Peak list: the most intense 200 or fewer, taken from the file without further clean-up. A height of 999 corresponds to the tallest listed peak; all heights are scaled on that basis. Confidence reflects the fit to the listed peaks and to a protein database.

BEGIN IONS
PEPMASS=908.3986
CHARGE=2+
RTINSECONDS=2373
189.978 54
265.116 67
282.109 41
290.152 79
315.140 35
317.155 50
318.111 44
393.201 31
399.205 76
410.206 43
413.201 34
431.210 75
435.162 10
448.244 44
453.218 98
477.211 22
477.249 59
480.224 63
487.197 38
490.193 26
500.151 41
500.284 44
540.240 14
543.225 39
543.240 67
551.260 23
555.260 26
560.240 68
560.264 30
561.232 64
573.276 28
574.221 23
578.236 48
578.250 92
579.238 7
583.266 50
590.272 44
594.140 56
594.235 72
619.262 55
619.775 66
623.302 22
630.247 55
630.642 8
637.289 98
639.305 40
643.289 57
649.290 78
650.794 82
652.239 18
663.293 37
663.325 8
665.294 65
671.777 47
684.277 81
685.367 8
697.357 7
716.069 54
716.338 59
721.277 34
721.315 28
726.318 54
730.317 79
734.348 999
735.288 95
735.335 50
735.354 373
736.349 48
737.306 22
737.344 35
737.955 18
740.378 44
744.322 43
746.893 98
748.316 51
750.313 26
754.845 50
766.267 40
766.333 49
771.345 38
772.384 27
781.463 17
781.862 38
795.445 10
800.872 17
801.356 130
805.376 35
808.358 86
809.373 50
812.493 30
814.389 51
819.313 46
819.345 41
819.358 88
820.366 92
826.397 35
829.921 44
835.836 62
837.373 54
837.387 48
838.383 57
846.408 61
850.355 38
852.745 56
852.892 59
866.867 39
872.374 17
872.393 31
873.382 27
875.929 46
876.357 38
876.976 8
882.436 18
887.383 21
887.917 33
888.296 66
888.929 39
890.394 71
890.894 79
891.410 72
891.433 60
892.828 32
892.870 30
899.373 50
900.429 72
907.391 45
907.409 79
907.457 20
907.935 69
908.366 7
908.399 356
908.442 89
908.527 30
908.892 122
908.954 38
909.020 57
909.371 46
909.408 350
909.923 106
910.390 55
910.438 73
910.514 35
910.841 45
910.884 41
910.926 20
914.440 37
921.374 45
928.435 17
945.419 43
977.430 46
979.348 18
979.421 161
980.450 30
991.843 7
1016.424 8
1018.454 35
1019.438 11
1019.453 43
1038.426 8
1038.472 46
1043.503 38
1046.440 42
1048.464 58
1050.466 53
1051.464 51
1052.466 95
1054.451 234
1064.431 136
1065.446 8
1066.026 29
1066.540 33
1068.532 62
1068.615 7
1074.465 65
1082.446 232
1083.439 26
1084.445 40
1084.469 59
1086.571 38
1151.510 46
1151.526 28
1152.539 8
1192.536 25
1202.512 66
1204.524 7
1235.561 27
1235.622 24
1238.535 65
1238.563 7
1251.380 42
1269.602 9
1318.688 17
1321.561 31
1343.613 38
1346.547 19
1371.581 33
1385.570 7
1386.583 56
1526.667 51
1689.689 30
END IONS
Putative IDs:
1. TDLTM(ox)STAAC(pam)PPSYDR | secure, 99%
Chemical formula: C74H118N20O29S2; Monoisotopic mass: 1814.7815 Da; Backbone bonds with an ion: 10 of 15; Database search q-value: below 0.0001; Protein match: Sodium channel protein type 1 subunit alpha (SCN1A, P35498); Residues: 1973-1988; Taxon: Homo sapiens; Measured neutral mass: 1814.783 Da; Order not shown by the fragments: T1-T4, A9-C10, D15-R16
Assignments:
y2 290.152
b4-H2O 413.201
b4 431.210
y3 453.218
y4 540.240
b5-H2O 560.240
b5 578.250
y11^2 619.775
y5 637.289
b6 665.294
y12-H2O^2 684.277
y6-H2O 716.338
y6 734.348
y6 isotope 735.354
b7-H2O 748.316
b7 766.333
a8 809.373
b8-H2O 819.358
b8-H2O isotope 820.366
b8 837.373
b8 isotope 838.383
b9-H2O 890.394
precursor^2 908.399
y8 979.421
b10-CH4SO 1018.454
b10-CH4SO isotope 1019.453
y9 1050.466
y9 isotope 1051.464
a10 1054.451
b10-H2O 1064.431
b10 1082.446
y10 1151.510
y11 1238.535
y12 1385.570
b14 1526.667

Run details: Origin (species): Homo sapiens. The proteins underwent trypsin digestion. Mass spectrometer used: timsTOF Pro.